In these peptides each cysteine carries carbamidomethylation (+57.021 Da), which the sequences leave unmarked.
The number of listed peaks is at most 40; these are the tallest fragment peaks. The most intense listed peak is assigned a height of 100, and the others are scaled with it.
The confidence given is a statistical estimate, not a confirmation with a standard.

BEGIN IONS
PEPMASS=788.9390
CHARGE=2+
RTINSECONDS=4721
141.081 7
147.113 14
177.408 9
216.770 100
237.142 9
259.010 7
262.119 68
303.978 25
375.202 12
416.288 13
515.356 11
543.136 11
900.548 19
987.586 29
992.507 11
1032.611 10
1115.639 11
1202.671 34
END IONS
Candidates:
1. FNISQSSAQVVGVLK - 99%
PTMs: none; Calculated monoisotopic mass: 1575.8621 Da; Intensity explained: 53%; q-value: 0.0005; Species: Danio rerio
Fragment ions:
m/z 147.113: y1
m/z 416.288: y4
m/z 515.356: y5
m/z 900.548: y9
m/z 987.586: y10
m/z 1115.639: y11
m/z 1202.671: y12
m/z 262.119: b2
m/z 375.202: b3

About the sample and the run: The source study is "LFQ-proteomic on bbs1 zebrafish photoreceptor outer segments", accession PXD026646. Sample from Danio rerio. The sample was digested using trypsin. The spectra come from Q Exactive HF, and fragmentation was by HCD.